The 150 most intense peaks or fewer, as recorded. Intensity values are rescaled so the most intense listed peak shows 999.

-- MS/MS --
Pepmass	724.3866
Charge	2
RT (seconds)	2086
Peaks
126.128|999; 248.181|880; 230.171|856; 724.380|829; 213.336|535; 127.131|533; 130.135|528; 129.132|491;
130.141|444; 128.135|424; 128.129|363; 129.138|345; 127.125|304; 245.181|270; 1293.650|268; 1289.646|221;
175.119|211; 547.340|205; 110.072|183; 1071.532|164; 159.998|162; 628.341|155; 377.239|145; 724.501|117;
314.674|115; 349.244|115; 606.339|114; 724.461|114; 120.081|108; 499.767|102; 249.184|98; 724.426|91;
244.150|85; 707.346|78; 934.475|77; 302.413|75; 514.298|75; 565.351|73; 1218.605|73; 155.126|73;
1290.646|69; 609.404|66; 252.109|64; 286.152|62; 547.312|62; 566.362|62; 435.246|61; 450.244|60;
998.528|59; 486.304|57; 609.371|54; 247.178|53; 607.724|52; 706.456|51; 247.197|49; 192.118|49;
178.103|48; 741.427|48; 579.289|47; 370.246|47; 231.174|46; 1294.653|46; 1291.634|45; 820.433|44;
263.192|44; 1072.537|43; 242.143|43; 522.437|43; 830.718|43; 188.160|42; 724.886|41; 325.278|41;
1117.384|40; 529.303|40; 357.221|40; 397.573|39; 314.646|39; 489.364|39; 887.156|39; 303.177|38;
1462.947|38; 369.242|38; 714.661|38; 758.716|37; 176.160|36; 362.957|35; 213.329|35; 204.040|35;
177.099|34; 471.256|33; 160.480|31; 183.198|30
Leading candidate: [+229.1629]-FHNLQEFQR
Probability: 99%
Alternatives: n/a
Molecular formula: C63[13C]4H99N18[15N]O17 | Precursor mass error: +1.1 ppm | Intensity explained: 54% | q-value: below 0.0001 | Protein: Uncharacterized protein (Synpcc7942_2395, Q31KJ4) | Residues: 24-32 | Taxon: Synechococcus elongatus | Precursor neutral mass: 1446.759 Da
What each peak is: 175.119 [y1], 303.177 [y2], 450.244 [y3], 579.289 [y4], 707.346 [y5], 820.433 [y6], 934.475 [y7], 1071.532 [y8], 377.239 [b1], 514.298 [b2], 628.341 [b3], 741.427 [b4], 435.246 [b5²⁺], 998.528 [b6], 499.767 [b6²⁺], 286.152 [y2-NH3], 349.244 [a1], 486.304 [a2], 110.072 [imm. H], 120.081 [imm. F], 230.171 [whole tag], 126.128 [tag reporter], 127.125 [tag reporter], 127.131 [tag reporter], 128.129 [tag reporter], 128.135 [tag reporter], 129.132 [tag reporter], 129.138 [tag reporter], 130.135 [tag reporter], 130.141 [tag reporter], 231.174 [whole tag 13C], 1072.537 [y8 13C]

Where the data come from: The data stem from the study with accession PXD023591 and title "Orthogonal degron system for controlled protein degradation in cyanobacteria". Taxonomy: Synechococcus elongatus PCC 7942 = FACHB-805. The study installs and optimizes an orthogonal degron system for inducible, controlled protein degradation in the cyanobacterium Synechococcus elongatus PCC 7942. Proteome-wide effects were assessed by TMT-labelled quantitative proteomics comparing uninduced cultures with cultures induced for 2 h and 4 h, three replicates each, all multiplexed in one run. Acetone precipitation, TFE-assisted reduction/alkylation, trypsin/LysC digestion, C18 StageTip cleanup, TMT labelling and pooling; nanoLC C18 125-min gradient on Q Exactive HF-X, top-15 HCD DDA. The sample: strain: PCC 7942; method: TMT labelling, nanoLC-MS/MS Q Exactive HF-X, HCD DDA; mixed conditions: uninduced, 2 h induced, 4 h induced degron system (3 replicates each). The peptides result from digestion with trypsin.